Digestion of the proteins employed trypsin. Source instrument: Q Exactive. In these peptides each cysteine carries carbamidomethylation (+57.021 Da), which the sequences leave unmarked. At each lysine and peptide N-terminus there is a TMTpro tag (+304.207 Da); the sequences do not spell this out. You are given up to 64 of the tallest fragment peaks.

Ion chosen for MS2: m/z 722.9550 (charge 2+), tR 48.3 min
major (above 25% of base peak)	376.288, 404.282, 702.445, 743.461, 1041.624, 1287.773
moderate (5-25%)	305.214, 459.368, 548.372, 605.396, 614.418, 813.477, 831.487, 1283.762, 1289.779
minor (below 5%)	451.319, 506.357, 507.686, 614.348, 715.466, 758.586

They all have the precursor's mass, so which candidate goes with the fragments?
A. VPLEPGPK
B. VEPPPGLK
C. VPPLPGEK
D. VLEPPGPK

A (VPLEPGPK).

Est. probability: 99%
Peak assignments:
y1: 451.319
y2: 548.372
y3: 605.396
y4: 702.445
y5: 831.487
y7: 1041.624
b1: 404.282
b3: 614.418
b4: 743.461
y5-H2O: 813.477
a1: 376.288
a4: 715.466
cleaved tag: 305.214